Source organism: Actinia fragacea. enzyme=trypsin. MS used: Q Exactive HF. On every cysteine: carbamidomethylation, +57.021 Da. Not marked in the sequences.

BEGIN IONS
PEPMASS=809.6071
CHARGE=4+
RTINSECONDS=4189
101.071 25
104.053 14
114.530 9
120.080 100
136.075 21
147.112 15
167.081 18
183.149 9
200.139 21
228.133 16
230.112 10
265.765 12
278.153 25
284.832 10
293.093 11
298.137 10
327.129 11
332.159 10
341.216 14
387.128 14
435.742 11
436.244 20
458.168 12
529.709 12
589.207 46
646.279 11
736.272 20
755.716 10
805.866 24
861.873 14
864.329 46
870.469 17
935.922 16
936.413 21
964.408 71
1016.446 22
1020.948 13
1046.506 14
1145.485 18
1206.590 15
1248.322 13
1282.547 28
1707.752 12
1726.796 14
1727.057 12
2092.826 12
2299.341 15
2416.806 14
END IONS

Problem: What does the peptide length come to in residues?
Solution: The peptide is 28 residues long.

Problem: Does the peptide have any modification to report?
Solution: No, there is none to report.

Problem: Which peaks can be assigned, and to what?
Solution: y1 +K 147.112; y2 +M 278.153; y8 1016.446; y9 +E 1145.485; y10 +H 1282.547; y14^2 805.866; y16^2 +ME 935.922; y17^2 +G 964.408; y18^2 +L 1020.948; b3 +CPE 387.128; b4 +A 458.168; b5 +M 589.207; b6 +F 736.272; b7 +Q 864.329; y15-NH3^2 861.873; int PEA 298.137; int PSF 332.159; immonium Q 101.071; immonium M 104.053; immonium F 120.080; immonium Y 136.075

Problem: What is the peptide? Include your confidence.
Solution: CPEAMFQPSFLGMESAGIHETCYNSIMK - 0.99